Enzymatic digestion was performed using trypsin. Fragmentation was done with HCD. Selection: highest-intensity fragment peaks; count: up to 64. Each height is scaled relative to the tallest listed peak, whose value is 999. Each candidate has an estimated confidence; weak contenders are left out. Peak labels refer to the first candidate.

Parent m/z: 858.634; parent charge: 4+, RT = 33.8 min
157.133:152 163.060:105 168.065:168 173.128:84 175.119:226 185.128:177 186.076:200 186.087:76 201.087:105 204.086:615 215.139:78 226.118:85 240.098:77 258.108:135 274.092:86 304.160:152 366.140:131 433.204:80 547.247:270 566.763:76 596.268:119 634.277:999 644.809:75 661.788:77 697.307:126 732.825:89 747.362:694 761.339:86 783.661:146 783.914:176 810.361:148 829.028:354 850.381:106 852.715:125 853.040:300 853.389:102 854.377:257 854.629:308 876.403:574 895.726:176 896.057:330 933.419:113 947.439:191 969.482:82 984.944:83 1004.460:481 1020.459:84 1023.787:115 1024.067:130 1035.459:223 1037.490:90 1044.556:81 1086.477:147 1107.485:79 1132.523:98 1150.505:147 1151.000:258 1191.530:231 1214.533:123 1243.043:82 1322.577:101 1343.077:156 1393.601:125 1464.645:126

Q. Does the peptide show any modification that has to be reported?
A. Yes. To report: carbamidomethylation on C14.

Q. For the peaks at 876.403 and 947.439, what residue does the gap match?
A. The spacing of 71.036 matches alanine (A), whose residue mass is 71.037.

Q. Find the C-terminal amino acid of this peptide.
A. Arginine (R).

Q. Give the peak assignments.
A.
| m/z | ion |
|---|---|
| 634.277 | y5 |
| 747.362 | y6 |
| 876.403 | y7 |
| 1004.460 | y9 |
| 829.028 | b22³⁺ |
| 896.057 | b24³⁺ M+1 |
| 854.629 | p-NH3⁴⁺ M+1 |
| 547.247 | y4 |
| 1151.000 | b20²⁺ M+1 |
| 854.377 | p-NH3⁴⁺ |
| 1191.530 | b10 |
| 175.119 | y1 |
| 1035.459 | b18²⁺ |
| 947.439 | y8 |
| 185.128 | b2 |
| 895.726 | b24³⁺ |
| 1343.077 | b24²⁺ |
| 157.133 | a2 |
| 304.160 | y2 |
| 1150.505 | b20²⁺ |
| 1086.477 | b29³⁺ |
| 258.108 | EQ internal |
| 1464.645 | b13 |
| 697.307 | b12²⁺ |
| 1393.601 | b12 |
| 852.715 | b23³⁺ |
| 1214.533 | b21²⁺ |
| 596.268 | b10²⁺ |
| 933.419 | b25³⁺ |
| 201.087 | AE internal |
| 1322.577 | b11 |
| 1132.523 | y10 |
| 732.825 | b13²⁺ |
| 1243.043 | b22²⁺ |
| 433.204 | y3 |
| 240.098 | EQ-H2O internal |
| 661.788 | b11²⁺ |
| 186.087 | QG internal |
| 566.763 | y10²⁺ |

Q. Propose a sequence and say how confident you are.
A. LAEQAERYDDMAAC(cam)MKSVTEQGAELSNEER (prob. 99%)

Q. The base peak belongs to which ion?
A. Peak m/z 634.277 -> y5: the last 5 residues (SNEER), charge 1+.